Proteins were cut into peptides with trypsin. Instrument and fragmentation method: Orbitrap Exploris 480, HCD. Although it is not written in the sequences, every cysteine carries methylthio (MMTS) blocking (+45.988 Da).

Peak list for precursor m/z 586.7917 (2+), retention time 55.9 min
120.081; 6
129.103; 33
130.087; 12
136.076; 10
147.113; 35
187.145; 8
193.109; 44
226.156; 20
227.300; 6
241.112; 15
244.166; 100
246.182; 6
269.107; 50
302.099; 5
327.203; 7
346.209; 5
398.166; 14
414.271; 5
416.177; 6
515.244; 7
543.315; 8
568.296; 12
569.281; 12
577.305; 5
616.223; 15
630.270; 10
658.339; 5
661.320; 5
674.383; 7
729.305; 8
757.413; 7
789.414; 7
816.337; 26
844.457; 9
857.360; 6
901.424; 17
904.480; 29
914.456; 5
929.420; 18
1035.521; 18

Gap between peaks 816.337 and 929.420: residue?
A difference of 113.083 is observed; it matches leucine or isoleucine (L/I), residue mass 113.084.

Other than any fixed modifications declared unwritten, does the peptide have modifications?
Modifications to report: none.

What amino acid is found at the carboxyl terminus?
K, that is, lysine.

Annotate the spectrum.
244.166 is y2; 269.107 is b2; 147.113 is y1; 129.103 is y1-H2O; 904.480 is y8; 816.337 is b7; 226.156 is y2-H2O; 929.420 is b8; 1035.521 is y9; 901.424 is a8; 241.112 is a2; 398.166 is b3-H2O; 130.087 is y1-NH3; 630.270 is b5; 543.315 is y5; 757.413 is y7; 515.244 is b4; 416.177 is b3; 120.081 is imm(F); 414.271 is y4; 302.099 is int DEG; 658.339 is y6

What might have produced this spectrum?
HMFVDEGLPK (99%)

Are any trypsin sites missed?
Zero missed sites.

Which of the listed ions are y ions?
y1, y2, y4, y5, y6, y7, y8 and y9.